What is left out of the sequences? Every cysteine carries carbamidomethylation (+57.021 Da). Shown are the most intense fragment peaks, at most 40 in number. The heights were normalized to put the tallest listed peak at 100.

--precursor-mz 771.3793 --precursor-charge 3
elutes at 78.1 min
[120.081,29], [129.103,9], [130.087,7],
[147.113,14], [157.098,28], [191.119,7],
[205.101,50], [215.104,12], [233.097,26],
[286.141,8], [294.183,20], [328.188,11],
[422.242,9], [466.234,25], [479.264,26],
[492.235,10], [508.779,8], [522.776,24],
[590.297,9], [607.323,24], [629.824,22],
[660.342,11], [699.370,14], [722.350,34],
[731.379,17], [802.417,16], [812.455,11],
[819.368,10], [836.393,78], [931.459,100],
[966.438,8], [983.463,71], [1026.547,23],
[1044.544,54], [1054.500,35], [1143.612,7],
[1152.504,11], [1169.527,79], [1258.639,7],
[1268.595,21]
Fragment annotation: 120.08 = Imm-F, 129.10 = y1-H2O, 130.09 = y1-NH3, 147.11 = y1, 205.10 = a2, 215.10 = VD internal, 233.10 = b2, 286.14 = VDA internal, 294.18 = y2, 328.19 = IVD internal, 422.24 = y4, 466.23 = b9^2+, 479.26 = y5, 492.24 = y9^2+, 522.78 = b10^2+, 590.30 = y6-NH3, 607.32 = y6, 629.82 = b12^2+, 660.34 = b6, 722.35 = y7, 731.38 = b7, 802.42 = b8, 819.37 = y8-NH3, 836.39 = y8, 931.46 = b9, 966.44 = y9-NH3, 983.46 = y9, 1044.54 = b10, 1054.50 = y10, 1143.61 = b11, 1152.50 = y11-NH3, 1169.53 = y11, 1258.64 = b12, 1268.60 = y12
Possible identities:
1. TMADKLAAEIVDAFNDQGGAFK	very strong
Elemental formula: C101H158N26O34S | Precursor mass error: +0.3 ppm | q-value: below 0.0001

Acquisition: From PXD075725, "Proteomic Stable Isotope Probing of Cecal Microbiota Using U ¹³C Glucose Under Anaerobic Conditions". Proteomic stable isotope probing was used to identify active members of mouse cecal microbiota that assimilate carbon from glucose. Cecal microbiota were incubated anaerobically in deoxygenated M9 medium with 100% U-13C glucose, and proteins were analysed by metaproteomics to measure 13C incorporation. Conditions of this sample: organism: mouse cecal microbiota; treatment: 100% U-13C glucose labelling; medium: deoxygenated M9 medium with 0.3 g/L sodium thioglycolate; setting: anaerobic incubation. The sample was digested using trypsin. Mass spectrometer: Orbitrap Fusion Lumos. Fragmentation method: HCD.